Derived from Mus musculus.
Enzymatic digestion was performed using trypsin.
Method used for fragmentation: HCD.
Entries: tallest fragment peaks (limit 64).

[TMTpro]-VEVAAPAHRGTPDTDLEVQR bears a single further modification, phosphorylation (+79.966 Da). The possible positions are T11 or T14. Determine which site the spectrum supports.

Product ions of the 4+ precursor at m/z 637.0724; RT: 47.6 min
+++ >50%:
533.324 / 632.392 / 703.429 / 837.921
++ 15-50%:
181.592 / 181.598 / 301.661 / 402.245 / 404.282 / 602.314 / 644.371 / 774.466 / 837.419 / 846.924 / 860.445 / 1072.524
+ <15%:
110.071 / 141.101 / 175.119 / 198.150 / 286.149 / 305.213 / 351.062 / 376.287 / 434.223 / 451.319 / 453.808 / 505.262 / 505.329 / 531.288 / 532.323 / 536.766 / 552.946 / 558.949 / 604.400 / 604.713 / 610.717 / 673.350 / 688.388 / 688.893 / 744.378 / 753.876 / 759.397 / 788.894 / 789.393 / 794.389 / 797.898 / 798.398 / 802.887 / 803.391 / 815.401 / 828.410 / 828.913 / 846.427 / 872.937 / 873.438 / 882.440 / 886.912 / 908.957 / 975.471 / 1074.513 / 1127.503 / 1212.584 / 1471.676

The modification resides on T11; written in full, [TMTpro]-VEVAAPAHRGT[Phospho]PDTDLEVQR. There is a fit between y9²⁺ at 536.766, y7 at 860.445 and y8 at 975.471 and T11, and none between y9²⁺ at 536.766, y7 at 860.445 and y8 at 975.471 and T14.

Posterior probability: 0.99
Peak assignments:
Imm-H	110.071
y1	175.119
y2-NH3	286.149
tag ion	305.213
a1	376.287
y3	402.245
b1	404.282
a2	505.329
y4	531.288
b2	533.324
y9²⁺	536.766
a3	604.400
b3	632.392
y5	644.371
b11-H3PO4²⁺	688.388
b11-H3PO4²⁺ 13C	688.893
b4	703.429
y6	759.397
b5	774.466
y14-H3PO4²⁺	788.894
y14-H3PO4²⁺ 13C	789.393
y15-H3PO4²⁺	837.419
y15-H3PO4²⁺ 13C	837.921
y7	860.445
y16-H3PO4²⁺	872.937
y16-H3PO4²⁺ 13C	873.438
y8	975.471
y9	1072.524
y11-H3PO4	1212.584